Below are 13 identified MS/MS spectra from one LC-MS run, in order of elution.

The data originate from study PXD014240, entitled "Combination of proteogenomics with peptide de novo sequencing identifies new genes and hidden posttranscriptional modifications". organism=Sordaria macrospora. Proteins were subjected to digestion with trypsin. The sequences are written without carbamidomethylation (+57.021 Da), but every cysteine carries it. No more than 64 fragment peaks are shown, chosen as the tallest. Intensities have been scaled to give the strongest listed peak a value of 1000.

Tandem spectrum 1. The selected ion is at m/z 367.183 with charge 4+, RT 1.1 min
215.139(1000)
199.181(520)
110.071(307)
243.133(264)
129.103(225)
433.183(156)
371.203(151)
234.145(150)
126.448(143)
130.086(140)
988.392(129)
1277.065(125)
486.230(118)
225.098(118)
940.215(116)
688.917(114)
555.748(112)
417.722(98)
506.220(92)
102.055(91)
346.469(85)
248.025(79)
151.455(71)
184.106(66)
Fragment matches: E immonium (102.055), H immonium (110.071), y1-H2O (129.103), y1-NH3 (130.086), a2 (199.181), y2 (234.145), y3 (371.203), y4 (486.230), y9(2+) (555.748)
Top candidate: LLEPDHM[Oxidation]KDHSK - probable, 90%

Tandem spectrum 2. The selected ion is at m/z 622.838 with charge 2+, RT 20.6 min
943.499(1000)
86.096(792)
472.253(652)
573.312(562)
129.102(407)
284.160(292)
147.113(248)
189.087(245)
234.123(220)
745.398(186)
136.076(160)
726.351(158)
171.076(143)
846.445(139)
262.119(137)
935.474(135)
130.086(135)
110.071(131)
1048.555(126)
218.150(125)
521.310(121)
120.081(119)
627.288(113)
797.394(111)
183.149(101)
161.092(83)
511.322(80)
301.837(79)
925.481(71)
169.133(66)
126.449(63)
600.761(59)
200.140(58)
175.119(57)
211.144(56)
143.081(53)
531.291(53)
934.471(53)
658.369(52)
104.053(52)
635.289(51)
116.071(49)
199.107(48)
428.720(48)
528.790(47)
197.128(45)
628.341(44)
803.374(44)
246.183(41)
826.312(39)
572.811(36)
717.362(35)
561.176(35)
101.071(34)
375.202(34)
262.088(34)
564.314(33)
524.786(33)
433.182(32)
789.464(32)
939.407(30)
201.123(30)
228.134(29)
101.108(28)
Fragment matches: L/I immonium (86.096), K immonium (101.108), H immonium (110.071), F immonium (120.081), y1-H2O (129.102), y1-NH3 (130.086), y1 (147.113), a2 (161.092), b2-H2O (171.076), int. LP-CO (183.149), b2 (189.087), int. PT (199.107), y2-H2O (200.140), y2-NH3 (201.123), int. LP (211.144), y2 (218.150), b3-H2O (284.160), int. GFVA (375.202), y9(2+) (472.253), y5 (521.310), y10(2+) (528.790), int. PTSHGF (627.288), y6 (658.369), y7 (745.398), y8 (846.445), y9-H2O (925.481), y9 (943.499)
Top candidate: STLPTSHGFVAK - secure, 99%

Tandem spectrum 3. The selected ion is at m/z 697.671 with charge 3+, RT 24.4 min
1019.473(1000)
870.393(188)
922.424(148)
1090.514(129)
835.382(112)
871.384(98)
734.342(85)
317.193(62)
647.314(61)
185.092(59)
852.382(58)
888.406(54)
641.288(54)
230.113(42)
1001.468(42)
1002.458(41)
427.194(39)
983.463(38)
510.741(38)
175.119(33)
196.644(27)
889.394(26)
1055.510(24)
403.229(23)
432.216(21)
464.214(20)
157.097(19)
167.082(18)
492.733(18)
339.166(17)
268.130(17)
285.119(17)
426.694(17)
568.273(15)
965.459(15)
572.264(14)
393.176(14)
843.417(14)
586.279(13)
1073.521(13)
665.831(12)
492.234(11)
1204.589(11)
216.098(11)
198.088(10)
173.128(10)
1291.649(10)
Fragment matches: int. PS-CO (157.097), int. PS-H2O (167.082), y1 (175.119), int. PS (185.092), int. SQ-H2O (198.088), int. SQ (216.098), b2 (230.113), y3 (317.193), y4 (432.216), b6-H2O (568.273), int. PTASSQ (572.264), b6 (586.279), y6 (647.314), y7 (734.342), y8 (835.382), b9-H2O (870.393), b9-NH3 (871.384), b9 (888.406), y9 (922.424), y10-H2O (1001.468), y10-NH3 (1002.458), y10 (1019.473), b11-NH3 (1055.510), y11 (1090.514)
Top candidate: QTPTASSQSLAPSTSSQDAAR - secure, 99%

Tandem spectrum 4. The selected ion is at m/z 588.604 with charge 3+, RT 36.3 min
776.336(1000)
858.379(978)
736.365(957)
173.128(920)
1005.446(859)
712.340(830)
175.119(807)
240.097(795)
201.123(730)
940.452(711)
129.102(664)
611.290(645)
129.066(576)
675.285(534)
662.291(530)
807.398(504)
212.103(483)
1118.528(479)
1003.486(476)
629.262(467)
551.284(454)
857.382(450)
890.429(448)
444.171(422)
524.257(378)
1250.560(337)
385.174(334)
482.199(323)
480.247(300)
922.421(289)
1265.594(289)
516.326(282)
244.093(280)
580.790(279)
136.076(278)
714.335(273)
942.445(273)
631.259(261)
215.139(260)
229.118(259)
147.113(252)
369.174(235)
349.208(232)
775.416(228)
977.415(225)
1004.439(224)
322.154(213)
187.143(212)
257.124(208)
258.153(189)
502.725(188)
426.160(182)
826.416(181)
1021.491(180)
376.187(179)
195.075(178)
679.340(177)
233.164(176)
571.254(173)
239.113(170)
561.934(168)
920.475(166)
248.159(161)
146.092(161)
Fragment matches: y1 (175.119), b2-H2O (239.113), b2-NH3 (240.097), b2 (257.124), y2-CH4SO (258.153), y2 (322.154), int. FID (376.187), b4-H2O (482.199), y8(2+) (502.725), y4-CH4SO (524.257), y5-CH4SO (611.290), b5-H2O (629.262), y5 (675.285), y6-CH4SO (712.340), y6 (776.336), b7-H2O (857.382), y8-CH4SO (940.452), y8 (1004.439)
Top candidate: QQENFIDITSHEM[Oxidation]R - probable, 90%
Further peaks fit a co-eluting peptide: LSDSLPSGSDAGQAMTTK, charge 3, m/z 589.28; its peaks: y1 (147.113), b2 (201.123), y2 (248.159), y3 (349.208), y4 (480.247), y5 (551.284), y6 (679.340), y7 (736.365), y8 (807.398), y9 (922.421), y13 (1250.560)

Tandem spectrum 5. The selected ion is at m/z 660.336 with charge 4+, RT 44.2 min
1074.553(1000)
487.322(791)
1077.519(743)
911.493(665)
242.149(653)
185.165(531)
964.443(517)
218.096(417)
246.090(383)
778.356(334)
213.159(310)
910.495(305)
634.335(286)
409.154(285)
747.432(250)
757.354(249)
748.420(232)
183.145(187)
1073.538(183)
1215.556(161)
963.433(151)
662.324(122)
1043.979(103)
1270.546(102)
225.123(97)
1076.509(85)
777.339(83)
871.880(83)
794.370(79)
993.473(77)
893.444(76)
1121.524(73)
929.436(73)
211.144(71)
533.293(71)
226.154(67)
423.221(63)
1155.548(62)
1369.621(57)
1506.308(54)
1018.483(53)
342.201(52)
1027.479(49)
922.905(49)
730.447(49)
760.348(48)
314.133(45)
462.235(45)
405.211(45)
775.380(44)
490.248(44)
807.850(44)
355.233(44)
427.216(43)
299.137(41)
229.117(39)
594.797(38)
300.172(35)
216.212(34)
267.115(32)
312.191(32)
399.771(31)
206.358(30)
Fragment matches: a2 (185.165), b2 (213.159), y2-H2O (226.154), b3 (342.201), y13(2+) (757.354), y17(2+) (929.436), y19(2+) (993.473), y8 (1018.483), y20(2+) (1043.979), y9 (1155.548)
Top candidate: IVEPLTGAGSTVSEAAHLM[Oxidation]NERDPK - probable, 90%

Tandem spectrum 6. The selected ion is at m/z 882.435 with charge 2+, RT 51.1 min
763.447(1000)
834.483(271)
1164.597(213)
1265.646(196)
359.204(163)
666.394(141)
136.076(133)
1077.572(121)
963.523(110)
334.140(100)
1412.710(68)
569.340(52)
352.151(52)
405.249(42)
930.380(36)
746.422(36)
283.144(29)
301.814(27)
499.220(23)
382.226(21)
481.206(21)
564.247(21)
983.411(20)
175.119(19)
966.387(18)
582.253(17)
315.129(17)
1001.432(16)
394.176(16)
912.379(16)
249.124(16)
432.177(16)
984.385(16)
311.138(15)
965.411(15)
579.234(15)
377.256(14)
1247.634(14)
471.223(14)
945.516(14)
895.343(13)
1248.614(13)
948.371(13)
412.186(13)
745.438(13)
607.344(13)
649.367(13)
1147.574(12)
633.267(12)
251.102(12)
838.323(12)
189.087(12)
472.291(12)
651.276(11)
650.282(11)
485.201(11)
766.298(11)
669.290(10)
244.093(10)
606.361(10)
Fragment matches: Y immonium (136.076), y1 (175.119), b2 (189.087), int. NE (244.093), int. FT (249.124), int. SY (251.102), int. YF-CO (283.144), int. YF (311.138), int. NEA (315.129), b3-H2O (334.140), b3 (352.151), y3 (359.204), int. YFT-H2O (394.176), int. PPPL (405.249), int. YFT (412.186), a4 (471.223), y4 (472.291), b4-H2O (481.206), b4 (499.220), y5 (569.340), b5-H2O (582.253), y6-NH3 (649.367), y6 (666.394), b6-H2O (669.290), y7-H2O (745.438), y7-NH3 (746.422), y7 (763.447), y8 (834.483), b8-H2O (912.379), b8 (930.380), y9-H2O (945.516), y9 (963.523), b9-H2O (983.411), b9-NH3 (984.385), b9 (1001.432), y10 (1077.572), y11-NH3 (1147.574), y11 (1164.597), y12-H2O (1247.634), y12-NH3 (1248.614), y12 (1265.646), y13 (1412.710)
Top candidate: TSYFTSNEAPPPLPSR - secure, 99%

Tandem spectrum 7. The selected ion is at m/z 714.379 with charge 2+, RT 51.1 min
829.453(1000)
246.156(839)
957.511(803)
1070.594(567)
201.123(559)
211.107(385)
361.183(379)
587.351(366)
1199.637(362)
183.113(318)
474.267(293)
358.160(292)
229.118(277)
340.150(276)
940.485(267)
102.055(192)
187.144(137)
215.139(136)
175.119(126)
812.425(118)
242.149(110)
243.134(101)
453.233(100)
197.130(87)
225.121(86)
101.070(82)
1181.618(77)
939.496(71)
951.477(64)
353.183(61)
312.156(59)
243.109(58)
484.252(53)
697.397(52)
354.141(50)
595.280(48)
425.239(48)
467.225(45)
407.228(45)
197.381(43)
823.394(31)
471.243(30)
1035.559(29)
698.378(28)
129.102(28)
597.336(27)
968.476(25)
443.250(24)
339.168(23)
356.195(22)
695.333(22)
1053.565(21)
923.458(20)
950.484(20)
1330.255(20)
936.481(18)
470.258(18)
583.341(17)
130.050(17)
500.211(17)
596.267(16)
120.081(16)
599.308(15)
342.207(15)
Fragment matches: Q immonium (101.070), a1 (102.055), y1 (175.119), a2 (201.123), b2-H2O (211.107), int. EL-CO (215.139), int. EL-H2O (225.121), b2 (229.118), int. LQ (242.149), int. QN (243.109), int. EL (243.134), y2 (246.156), b3-H2O (340.150), int. LQN (356.195), b3 (358.160), y3 (361.183), a4 (443.250), b4-H2O (453.233), y8-H2O(2+) (470.258), b4 (471.243), y4 (474.267), int. LQNQ (484.252), y5 (587.351), b5 (599.308), b6-H2O (695.333), y6-H2O (697.397), y6-NH3 (698.378), y7-NH3 (812.425), b7-H2O (823.394), y7 (829.453), b8-H2O (936.481), y8-H2O (939.496), y8-NH3 (940.485), y8 (957.511), y9-NH3 (1053.565), y9 (1070.594), y10-H2O (1181.618), y10 (1199.637)
Top candidate: EVELQNQLLDAR - secure, 99%

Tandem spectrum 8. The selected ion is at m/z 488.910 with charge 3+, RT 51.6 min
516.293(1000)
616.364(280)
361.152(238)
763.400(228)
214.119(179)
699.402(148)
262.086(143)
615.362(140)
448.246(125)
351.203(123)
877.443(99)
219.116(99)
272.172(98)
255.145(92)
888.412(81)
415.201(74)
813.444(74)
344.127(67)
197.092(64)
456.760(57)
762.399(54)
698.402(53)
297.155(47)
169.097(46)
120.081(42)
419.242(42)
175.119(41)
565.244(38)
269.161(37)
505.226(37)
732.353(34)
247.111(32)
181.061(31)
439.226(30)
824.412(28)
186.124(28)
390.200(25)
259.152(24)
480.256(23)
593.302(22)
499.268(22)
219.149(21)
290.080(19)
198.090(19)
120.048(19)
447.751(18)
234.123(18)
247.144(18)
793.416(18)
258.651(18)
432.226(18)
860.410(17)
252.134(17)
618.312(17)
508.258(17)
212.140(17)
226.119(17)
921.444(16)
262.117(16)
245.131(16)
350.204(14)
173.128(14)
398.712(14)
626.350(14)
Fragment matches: F immonium (120.081), a2 (219.149), b2 (247.144), y3 (390.200), y4 (505.226), b4 (508.258), y5 (618.312), y6 (732.353), y7 (860.410)
Top candidate: VFNFPQNIDQDK - probable, 90%

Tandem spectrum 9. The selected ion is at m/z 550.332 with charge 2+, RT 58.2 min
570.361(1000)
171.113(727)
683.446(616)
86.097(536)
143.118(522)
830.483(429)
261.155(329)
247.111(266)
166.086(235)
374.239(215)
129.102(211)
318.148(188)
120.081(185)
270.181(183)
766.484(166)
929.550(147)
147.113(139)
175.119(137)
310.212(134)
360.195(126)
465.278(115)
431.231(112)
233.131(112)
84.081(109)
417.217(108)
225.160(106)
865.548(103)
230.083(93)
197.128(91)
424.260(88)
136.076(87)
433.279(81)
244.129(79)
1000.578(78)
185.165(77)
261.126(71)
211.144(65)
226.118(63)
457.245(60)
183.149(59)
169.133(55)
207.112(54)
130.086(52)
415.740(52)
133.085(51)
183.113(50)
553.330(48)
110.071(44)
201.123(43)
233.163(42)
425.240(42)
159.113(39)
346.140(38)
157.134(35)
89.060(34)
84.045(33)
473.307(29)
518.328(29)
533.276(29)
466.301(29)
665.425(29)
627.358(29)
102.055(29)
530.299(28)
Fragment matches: K-NH3 immonium (84.081), L/I immonium (86.097), y1-H2O (129.102), y1-NH3 (130.086), a2 (143.118), y1 (147.113), int. PV-CO (169.133), b2 (171.113), int. LP-CO (183.149), int. PV (197.128), int. LP (211.144), int. M[Oxidation]L-CO (233.131), y2-NH3 (244.129), int. VM[Oxidation] (247.111), int. M[Oxidation]L (261.126), y2 (261.155), b3 (270.181), int. LPV (310.212), int. AVM[Oxidation] (318.148), int. VM[Oxidation]L (360.195), y3 (374.239), y7(2+) (415.740), b4 (417.217), int. AVM[Oxidation]L (431.231), y8-CH4SO(2+) (433.279), int. VM[Oxidation]LP (457.245), y8(2+) (465.278), b5-CH4SO (466.301), y4 (473.307), prec-CH4SO(2+) (518.328), b5 (530.299), y5-NH3 (553.330), y5 (570.361), b6 (627.358), y6 (683.446), y7-CH4SO (766.484), y7 (830.483), y8-CH4SO (865.548), y8 (929.550), y9 (1000.578)
Top candidate: VAVM[Oxidation]LPVINK - secure, 99%

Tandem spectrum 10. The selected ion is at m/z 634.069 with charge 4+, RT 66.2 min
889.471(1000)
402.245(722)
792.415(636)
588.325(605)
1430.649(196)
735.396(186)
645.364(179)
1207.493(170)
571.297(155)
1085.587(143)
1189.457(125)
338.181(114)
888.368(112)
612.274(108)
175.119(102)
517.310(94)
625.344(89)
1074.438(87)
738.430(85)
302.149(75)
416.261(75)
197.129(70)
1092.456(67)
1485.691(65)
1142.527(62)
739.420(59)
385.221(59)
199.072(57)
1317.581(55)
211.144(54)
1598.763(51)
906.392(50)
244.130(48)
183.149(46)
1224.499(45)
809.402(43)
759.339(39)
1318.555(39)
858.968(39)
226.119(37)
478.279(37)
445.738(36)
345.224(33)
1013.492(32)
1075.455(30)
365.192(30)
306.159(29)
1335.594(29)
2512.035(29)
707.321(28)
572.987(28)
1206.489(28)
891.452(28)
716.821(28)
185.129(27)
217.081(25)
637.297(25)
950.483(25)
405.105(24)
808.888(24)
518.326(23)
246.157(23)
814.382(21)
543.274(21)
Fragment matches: y1 (175.119), int. IP-CO (183.149), int. PV (197.129), b2-H2O (199.072), int. IP (211.144), b2 (217.081), int. DK (244.130), int. PGF (302.149), y3 (345.224), y4-NH3 (385.221), y4 (402.245), y5-NH3 (571.297), y5 (588.325), b5-H2O (612.274), y6 (735.396), b6-H2O (759.339), y7 (792.415), b14-NH3(2+) (814.382), y8 (889.471), b7 (906.392), b9-H2O (1074.438), y10 (1085.587), b9 (1092.456), b10 (1207.493), b11-H2O (1317.581), b11-NH3 (1318.555), b11 (1335.594), b12-H2O (1430.649)
Top candidate: ESEQRFEGEDKIPVPGFWGGLR - secure, 99%

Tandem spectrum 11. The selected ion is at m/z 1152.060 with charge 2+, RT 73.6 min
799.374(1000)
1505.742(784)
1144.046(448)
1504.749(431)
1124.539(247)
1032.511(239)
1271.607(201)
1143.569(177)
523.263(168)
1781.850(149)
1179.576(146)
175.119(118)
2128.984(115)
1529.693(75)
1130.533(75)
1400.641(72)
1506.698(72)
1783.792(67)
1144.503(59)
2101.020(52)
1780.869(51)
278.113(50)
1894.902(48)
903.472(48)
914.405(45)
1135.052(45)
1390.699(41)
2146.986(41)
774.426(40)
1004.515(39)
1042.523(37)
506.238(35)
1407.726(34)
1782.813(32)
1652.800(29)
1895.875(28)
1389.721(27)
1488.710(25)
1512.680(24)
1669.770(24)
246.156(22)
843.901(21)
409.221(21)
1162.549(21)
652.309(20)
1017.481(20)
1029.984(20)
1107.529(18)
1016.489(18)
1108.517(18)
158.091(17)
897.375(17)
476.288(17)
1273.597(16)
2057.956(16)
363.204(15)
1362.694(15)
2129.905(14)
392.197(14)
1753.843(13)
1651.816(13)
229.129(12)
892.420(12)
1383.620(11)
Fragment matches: y1-NH3 (158.091), y1 (175.119), y2-NH3 (229.129), y2 (246.156), b3 (278.113), y3-NH3 (392.197), y3 (409.221), y4-NH3 (506.238), y4 (523.263), y5 (652.309), b7 (774.426), y6 (799.374), y7-NH3 (897.375), b8 (903.472), y7 (914.405), a9 (1004.515), b9 (1032.511), y9 (1124.539), b10-NH3 (1162.549), b10 (1179.576), y10 (1271.607), y11-NH3 (1383.620), b12 (1389.721), y11 (1400.641), b13 (1504.749), b13 13C (1505.742), y12-NH3 (1512.680), y12 (1529.693), b14 (1651.816), b15 (1780.869), y14-NH3 (1782.813), b16 (1894.902), y15-NH3 (1895.875), b17 (2057.956), b18 (2128.984)
Top candidate: YGGLLNREEFPLDFENYAR - secure, 99%

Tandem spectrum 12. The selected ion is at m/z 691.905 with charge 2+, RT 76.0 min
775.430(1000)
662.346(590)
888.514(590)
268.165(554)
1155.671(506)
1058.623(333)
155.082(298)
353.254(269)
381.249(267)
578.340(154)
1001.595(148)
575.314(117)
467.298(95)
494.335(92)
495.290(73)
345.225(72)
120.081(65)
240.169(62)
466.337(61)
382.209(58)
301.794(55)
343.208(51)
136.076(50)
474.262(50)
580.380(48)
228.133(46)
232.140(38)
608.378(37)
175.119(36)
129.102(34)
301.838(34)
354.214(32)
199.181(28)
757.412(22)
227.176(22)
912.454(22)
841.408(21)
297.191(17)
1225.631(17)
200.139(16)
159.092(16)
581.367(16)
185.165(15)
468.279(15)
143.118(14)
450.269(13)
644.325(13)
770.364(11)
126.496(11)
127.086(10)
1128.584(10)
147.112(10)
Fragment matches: int. PG-CO (127.086), int. PG (155.082), y1 (175.119), int. LI-CO (199.181), a3 (200.139), int. LI (227.176), b3 (228.133), y2 (232.140), int. GIP (268.165), y3 (345.225), a5 (354.214), int. IPGL (381.249), b5 (382.209), a6 (467.298), y4 (474.262), int. PGLIL (494.335), b6 (495.290), y5 (575.314), y11(2+) (578.340), a7 (580.380), int. PGLILS (581.367), b7 (608.378), y6 (662.346), y7-H2O (757.412), y7 (775.430), y8 (888.514), y9 (1001.595), y10 (1058.623), y11 (1155.671)
Top candidate: GGIPGLILSTELGR - secure, 99%

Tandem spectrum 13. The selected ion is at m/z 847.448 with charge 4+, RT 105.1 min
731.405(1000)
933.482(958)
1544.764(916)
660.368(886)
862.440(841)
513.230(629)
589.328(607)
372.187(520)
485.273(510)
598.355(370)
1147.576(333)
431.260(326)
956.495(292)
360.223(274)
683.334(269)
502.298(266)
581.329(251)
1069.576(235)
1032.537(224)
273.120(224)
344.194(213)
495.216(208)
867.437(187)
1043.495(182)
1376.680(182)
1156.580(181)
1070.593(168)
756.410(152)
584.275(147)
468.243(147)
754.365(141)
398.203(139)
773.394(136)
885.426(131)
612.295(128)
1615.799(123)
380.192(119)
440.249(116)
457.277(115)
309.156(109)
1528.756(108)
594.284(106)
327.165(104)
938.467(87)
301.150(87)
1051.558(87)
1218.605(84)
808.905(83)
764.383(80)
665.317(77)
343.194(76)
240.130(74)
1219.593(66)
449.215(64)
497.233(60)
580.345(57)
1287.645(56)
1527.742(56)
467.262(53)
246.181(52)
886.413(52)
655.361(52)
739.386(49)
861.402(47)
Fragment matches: y2 (246.181), b3 (273.120), int. SNV (301.150), int. PAGT (327.165), y3-NH3 (343.194), a4 (344.194), y3 (360.223), b4 (372.187), int. PAGTA (398.203), y4 (431.260), a5 (457.277), b5-H2O (467.262), b5-NH3 (468.243), b5 (485.273), y5 (502.298), int. PAGTAD (513.230), b6-H2O (580.345), b6-NH3 (581.329), y6 (589.328), b6 (598.355), y7 (660.368), y8 (731.405), b8-NH3 (739.386), y17-NH3(2+) (764.383), y9 (862.440), y10 (933.482), b10 (956.495), y11 (1032.537), b11-H2O (1051.558), b11 (1069.576), y12 (1147.576), y13 (1218.605), y15 (1376.680), y17-NH3 (1527.742), b16-NH3 (1528.756), y17 (1544.764), y18 (1615.799)
Top candidate: ASNVLLGTEAIFANGSLLAPAGTADVAMAASAANVK - secure, 99%